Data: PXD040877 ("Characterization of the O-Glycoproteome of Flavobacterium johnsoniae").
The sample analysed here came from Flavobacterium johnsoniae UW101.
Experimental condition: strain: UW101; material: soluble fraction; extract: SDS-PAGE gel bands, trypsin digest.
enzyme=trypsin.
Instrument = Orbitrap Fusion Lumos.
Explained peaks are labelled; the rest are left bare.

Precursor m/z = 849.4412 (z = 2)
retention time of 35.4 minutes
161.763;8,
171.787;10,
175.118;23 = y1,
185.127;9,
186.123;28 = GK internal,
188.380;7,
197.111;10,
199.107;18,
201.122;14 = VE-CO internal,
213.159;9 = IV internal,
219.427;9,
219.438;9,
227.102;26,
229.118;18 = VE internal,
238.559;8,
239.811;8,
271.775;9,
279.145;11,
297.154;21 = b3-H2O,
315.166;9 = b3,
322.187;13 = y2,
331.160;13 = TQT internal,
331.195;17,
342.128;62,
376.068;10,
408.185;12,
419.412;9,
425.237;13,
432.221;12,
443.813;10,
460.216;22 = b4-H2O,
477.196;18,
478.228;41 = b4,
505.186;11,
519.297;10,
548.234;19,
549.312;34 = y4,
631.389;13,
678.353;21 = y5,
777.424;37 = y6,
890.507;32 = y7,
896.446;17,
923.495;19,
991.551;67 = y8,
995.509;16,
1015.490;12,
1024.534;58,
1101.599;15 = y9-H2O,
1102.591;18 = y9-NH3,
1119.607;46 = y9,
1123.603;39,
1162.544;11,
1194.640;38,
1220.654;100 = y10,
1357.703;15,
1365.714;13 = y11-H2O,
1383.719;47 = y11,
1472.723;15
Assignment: EGKYTQTIVENLFR [99%]
Formula: C76H120N20O24
Error: -6.2 ppm
Taxon: Flavobacterium johnsoniae
Measured neutral mass: 1696.868 Da